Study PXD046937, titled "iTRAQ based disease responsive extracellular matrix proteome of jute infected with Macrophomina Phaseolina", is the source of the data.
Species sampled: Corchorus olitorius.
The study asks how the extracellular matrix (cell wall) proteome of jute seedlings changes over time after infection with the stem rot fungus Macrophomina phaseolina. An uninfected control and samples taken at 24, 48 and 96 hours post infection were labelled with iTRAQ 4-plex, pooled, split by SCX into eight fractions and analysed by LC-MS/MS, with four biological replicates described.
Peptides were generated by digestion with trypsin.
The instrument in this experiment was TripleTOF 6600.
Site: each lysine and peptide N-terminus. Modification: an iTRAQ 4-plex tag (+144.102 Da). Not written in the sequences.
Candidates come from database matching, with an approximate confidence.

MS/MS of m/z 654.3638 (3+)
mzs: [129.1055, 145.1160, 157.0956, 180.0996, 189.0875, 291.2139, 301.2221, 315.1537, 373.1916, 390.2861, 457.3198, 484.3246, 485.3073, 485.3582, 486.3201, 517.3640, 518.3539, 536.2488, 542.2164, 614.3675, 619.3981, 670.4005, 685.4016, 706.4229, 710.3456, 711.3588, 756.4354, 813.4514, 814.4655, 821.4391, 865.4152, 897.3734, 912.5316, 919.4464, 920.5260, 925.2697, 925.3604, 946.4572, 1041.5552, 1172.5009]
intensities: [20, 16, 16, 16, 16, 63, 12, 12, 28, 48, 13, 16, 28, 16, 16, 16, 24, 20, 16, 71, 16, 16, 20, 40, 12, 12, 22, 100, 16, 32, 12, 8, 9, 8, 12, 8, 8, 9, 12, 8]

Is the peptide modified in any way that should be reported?
No, none to report.

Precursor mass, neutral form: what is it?
That works out to 1960.070 Da: (m/z − 1.00728) × 3.

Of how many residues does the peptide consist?
Residues: 17.

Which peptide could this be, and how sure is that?
LNLEAAGVEVDSTGAVK 99%

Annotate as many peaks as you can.
129.1055	int(GV-CO)
157.0956	int(GV)
189.0875	int(ST)
291.2139	y1
390.2861	y2
457.3198	a3
485.3073	b3
518.3539	y4
614.3675	b4
619.3981	y5
685.4016	b5
706.4229	y6
756.4354	b6
813.4514	b7
814.4655	b7 13C
821.4391	y7
912.5316	b8
920.5260	y8
1041.5552	b9

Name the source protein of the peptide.
Glutathione reductase (COLO4_20266, A0A1R3J0S5), residues 302 to 318.

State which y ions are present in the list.
y1, y2, y4, y5, y6, y7 and y8.

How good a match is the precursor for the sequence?
The error is -1.3 ppm, given a calculated m/z of 654.3646.

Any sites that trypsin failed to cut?
None present.